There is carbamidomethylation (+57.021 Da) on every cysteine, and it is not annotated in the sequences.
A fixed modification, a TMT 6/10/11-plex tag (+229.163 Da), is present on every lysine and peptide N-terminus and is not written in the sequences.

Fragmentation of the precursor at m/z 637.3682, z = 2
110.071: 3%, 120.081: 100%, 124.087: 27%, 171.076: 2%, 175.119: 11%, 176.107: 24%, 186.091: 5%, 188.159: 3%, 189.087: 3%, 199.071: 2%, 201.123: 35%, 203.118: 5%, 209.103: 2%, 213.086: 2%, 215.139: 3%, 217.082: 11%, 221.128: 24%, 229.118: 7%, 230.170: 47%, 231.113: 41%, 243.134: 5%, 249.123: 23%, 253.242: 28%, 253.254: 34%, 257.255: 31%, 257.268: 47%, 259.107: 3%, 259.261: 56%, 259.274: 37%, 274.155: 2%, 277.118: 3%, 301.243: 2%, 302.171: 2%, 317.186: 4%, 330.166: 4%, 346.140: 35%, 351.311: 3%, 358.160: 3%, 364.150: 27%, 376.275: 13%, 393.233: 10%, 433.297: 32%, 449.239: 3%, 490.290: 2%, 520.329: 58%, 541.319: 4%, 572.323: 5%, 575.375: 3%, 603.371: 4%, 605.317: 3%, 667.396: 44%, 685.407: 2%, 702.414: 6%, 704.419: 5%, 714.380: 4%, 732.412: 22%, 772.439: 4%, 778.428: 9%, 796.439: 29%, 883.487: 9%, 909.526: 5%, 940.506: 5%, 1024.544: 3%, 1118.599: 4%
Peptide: VQDISVIDR [0.90]
Mods: only the fixed ones
Cleavages seen: 4 of 8
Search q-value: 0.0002
Measured neutral mass: 1272.722 Da
Residues whose order the peaks leave open: V1-D3, V6-D8
Fragment matches: 175.119: y1, 230.170: cleaved tag, 301.243: a1, 572.323: b3, 667.396: b4-H2O, 685.407: b4, 702.414: y6, 772.439: b5

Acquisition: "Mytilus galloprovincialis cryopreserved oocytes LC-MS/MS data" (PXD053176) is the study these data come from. The origin of the sample is Mytilus galloprovincialis. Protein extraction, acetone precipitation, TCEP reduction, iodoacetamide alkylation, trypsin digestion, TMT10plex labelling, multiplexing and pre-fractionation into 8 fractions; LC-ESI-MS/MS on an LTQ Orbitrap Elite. Recorded for this sample: material: oocytes; multiplexed conditions: seawater control, DMSO 1.5 M, ethylene glycol 1.5 M, each cryoprotectant with flash freezing or monitored slow freezing; fraction: 3. The peptides come from proteins digested with trypsin. Spectra were acquired on LTQ Orbitrap Elite.